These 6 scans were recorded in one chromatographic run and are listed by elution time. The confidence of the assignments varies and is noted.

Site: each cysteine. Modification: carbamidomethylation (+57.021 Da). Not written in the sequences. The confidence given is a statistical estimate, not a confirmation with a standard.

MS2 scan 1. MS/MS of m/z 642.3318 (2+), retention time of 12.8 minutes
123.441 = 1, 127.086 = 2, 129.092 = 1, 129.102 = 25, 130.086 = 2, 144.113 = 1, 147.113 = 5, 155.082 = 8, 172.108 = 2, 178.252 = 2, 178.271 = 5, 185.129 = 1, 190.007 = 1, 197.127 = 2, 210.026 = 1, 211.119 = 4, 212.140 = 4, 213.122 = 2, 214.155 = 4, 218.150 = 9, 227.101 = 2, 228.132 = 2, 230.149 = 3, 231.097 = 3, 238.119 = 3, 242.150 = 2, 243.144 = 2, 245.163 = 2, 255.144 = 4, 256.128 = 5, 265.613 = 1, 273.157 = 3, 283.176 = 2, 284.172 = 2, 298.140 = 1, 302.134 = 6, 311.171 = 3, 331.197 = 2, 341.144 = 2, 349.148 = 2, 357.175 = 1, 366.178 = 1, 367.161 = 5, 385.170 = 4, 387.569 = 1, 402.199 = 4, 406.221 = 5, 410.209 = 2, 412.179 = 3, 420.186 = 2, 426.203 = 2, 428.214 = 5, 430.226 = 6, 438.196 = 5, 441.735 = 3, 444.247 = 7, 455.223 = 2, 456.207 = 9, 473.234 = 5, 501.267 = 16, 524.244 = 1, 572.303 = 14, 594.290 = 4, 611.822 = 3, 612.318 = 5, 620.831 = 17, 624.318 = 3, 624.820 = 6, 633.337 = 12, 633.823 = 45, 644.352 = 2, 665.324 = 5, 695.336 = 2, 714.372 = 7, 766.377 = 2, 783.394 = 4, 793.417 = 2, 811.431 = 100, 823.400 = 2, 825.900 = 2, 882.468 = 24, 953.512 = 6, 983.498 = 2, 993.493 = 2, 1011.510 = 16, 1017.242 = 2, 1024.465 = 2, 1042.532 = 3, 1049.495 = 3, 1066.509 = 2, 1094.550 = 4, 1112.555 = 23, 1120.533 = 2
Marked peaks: y1 +K 147.113, y2 +A 218.150, y4 +PE 444.247, y5 +G 501.267, y6 +A 572.303, y8 +AA 714.372, y9 +P 811.431, y9²⁺ 406.221, y10 +A 882.468, y10²⁺ 441.735, y11 +E 1011.510, y12 +T 1112.555, b1 +(carb)-K 172.108, b2 +T 273.157, b3 +E 402.199, b4 +A 473.234, b8 783.394, b11 +GPE 1066.509, y1-H2O 129.102, y1-NH3 130.086, y9-H2O 793.417, y11-H2O 993.493, y12-H2O 1094.550, b2-H2O 255.144, b2-NH3 256.128, b3-NH3 385.170, b4-H2O 455.223, b4-NH3 456.207, b7-NH3 695.336, b8-NH3 766.377, b9-NH3 823.400, b11-NH3 1049.495, b12-NH3 1120.533, a1 144.113, a2 245.163, parent-NH3²⁺ 633.823, internal GP-CO 127.086, internal GP 155.082, internal PE 227.101, internal TE 231.097, internal EAP 298.140, internal TEA 302.134, internal APAA 311.171
Potential peptides:
- (carb)-KTEAPAAAGPEAK (confidence 0.90)
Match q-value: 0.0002
From protein: Brain acid soluble protein 1 (Basp1, Q91XV3)

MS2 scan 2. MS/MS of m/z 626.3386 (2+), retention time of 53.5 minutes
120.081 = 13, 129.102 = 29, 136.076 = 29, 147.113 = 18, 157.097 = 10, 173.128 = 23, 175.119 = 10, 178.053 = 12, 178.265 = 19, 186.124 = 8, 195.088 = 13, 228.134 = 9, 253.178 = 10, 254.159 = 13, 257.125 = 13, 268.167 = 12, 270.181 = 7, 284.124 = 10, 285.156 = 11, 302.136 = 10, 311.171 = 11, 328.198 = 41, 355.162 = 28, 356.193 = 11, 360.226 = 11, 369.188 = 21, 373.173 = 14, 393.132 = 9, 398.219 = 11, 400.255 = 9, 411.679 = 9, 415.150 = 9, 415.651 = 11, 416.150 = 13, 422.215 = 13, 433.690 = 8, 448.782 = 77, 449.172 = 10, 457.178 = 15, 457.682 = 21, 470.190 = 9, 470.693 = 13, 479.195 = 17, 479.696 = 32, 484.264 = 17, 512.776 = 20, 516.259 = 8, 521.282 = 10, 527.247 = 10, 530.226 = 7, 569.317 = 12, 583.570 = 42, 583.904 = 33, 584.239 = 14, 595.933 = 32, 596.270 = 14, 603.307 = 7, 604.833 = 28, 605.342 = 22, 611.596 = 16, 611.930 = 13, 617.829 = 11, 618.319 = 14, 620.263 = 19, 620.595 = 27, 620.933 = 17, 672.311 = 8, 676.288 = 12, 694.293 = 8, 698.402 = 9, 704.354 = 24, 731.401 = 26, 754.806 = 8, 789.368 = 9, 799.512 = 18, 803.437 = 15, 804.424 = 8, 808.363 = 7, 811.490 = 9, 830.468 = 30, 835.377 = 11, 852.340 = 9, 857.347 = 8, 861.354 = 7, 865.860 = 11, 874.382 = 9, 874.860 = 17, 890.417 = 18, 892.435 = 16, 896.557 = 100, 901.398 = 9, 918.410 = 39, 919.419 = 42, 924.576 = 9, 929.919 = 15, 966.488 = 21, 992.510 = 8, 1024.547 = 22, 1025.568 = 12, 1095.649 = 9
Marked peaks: y1 +K 147.113, y4 +GGV 360.226, y6 +EE 618.319, y7 +I 731.401, y8 +V 830.468, y9²⁺ +H 484.264, y10 +G 1024.547, y10²⁺ 512.776, y11²⁺ +I 569.317, b2 +(carb)-AI 228.134, b3 +G 285.156, b4 +H 422.215, b5 +V 521.282, y1-H2O 129.102, parent-NH3²⁺ 617.829
Potential peptides:
- (carb)-AIGHVIEEGGVK (confidence 0.35)
- something unlisted (confidence 0.65)

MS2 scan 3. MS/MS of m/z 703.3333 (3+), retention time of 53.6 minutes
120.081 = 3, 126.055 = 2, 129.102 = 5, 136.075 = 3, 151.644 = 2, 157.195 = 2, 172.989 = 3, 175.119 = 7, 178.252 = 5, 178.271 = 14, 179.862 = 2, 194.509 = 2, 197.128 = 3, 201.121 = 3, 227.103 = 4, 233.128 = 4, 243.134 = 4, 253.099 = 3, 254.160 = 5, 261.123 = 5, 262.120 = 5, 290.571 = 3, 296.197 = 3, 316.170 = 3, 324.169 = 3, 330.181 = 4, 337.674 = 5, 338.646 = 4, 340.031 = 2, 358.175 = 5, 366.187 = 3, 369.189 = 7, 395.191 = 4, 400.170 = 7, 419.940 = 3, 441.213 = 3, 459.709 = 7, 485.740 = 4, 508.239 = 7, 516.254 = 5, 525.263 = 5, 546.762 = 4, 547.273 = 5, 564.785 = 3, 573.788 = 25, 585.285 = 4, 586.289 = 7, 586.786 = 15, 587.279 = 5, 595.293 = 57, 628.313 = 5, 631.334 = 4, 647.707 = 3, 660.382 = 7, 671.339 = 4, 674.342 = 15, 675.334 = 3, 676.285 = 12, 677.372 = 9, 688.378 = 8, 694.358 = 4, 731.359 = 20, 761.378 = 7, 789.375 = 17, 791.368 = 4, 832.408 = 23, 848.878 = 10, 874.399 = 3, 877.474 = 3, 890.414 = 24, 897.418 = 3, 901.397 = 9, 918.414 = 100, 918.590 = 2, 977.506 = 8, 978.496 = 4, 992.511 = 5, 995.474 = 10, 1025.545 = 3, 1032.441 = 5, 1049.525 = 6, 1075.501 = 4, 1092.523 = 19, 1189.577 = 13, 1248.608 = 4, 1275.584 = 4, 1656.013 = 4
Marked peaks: no assignments
Potential peptides: not identified

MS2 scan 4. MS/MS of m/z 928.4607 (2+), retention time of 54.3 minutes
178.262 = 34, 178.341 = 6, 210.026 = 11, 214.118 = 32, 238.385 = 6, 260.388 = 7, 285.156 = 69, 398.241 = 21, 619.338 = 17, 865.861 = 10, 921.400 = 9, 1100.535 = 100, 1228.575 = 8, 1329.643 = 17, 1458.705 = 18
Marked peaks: y11 1100.535, y13 +TQ 1329.643, b2 +(carb)-AV 214.118, b3 +A 285.156, b4 +I 398.241
Potential peptides:
- (carb)-AVAIETQPAQGESDAVAR (confidence 0.40)
- something unlisted (confidence 0.60)

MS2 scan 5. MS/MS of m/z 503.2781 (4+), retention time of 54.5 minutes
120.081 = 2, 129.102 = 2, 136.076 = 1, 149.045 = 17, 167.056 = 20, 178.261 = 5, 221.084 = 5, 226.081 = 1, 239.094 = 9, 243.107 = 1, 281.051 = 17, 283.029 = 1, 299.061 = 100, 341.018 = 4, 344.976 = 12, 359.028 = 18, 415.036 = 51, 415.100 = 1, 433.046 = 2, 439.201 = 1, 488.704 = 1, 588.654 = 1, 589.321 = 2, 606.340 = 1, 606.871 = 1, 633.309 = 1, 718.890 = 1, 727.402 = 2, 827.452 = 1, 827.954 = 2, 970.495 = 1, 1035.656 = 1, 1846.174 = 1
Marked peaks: y5 633.309, y8 +HTV 970.495, y10²⁺ +LK 606.340, y12²⁺ +EI 727.402, y14²⁺ +TV 827.452, y1-H2O 129.102, y12-NH3²⁺ 718.890, y14²⁺+i 827.954
Potential peptides:
- INQTVEILKHTVDIEEK via the M+1 peak (confidence 0.90)
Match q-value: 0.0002

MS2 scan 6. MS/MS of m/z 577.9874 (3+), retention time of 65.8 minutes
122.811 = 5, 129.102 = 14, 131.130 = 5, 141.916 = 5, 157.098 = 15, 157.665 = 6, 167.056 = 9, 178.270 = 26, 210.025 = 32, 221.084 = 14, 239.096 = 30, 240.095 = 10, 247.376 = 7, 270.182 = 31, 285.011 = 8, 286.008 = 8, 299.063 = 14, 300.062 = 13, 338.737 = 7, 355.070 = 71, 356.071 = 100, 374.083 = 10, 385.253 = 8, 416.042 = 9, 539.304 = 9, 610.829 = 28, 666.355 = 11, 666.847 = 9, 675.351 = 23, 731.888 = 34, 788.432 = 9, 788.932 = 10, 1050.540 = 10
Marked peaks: y12²⁺ 731.888, y13²⁺ +L 788.432, b2 +GV 157.098, b3 +L 270.182, a2 129.102, y13²⁺+i 788.932
Potential peptides:
- GVLMSKRQ(deam)TVEQVQK (confidence 0.20)
- GVLMSKRQTVEQ(deam)VQK (confidence 0.20)
- GVLMSKRQTVEQVQ(deam)K (confidence 0.15)
- something unlisted (confidence 0.45)

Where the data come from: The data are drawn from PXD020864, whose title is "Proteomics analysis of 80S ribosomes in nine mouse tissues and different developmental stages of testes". The biological material was derived from Mus musculus. The study profiles the protein composition of 80S monosomes purified from nine adult mouse tissues to look for tissue-specific ribosome heterogeneity. It also profiles testes at 1, 2, 3 and 4 weeks after birth to follow ribosome composition during testis development. The sample: material: brain; time: adult; extract: 80S ribosome (monosome) proteins. The digestion used trypsin. Instrument: Orbitrap Fusion Lumos, HCD.